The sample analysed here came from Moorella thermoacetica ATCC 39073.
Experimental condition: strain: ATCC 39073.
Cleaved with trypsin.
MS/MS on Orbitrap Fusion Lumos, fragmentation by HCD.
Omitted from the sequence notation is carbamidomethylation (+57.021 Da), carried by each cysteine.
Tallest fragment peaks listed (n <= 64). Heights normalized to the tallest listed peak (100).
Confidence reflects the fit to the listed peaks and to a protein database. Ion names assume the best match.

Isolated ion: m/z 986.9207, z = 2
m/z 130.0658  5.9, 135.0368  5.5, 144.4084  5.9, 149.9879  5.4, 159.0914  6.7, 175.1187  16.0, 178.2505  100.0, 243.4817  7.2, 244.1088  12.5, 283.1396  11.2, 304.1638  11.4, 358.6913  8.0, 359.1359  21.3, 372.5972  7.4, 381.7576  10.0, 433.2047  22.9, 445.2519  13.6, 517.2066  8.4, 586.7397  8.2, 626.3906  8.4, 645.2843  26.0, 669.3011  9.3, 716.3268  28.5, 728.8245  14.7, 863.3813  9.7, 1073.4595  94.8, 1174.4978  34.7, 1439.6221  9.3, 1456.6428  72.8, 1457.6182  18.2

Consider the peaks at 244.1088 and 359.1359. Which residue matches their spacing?
Measured gap 115.0271 versus residue mass 115.0269: a match to aspartate (D).

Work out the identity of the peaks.
y1 = 175.1187, y2 = 304.1638, y3 = 433.2047, y5 = 645.2843, y6 = 716.3268, y9 = 1073.4595, y10 = 1174.4978, y13 = 1456.6428, y13++ = 728.8245, b2 = 244.1088, b3 = 359.1359, b5 = 517.2066, y13-NH3 = 1439.6221, internal PGQ = 283.1396, imm W = 159.0914

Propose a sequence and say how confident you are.
1. GWDASPGQTPMEAPDEER | very strong, 99%

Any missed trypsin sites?
Count: 0.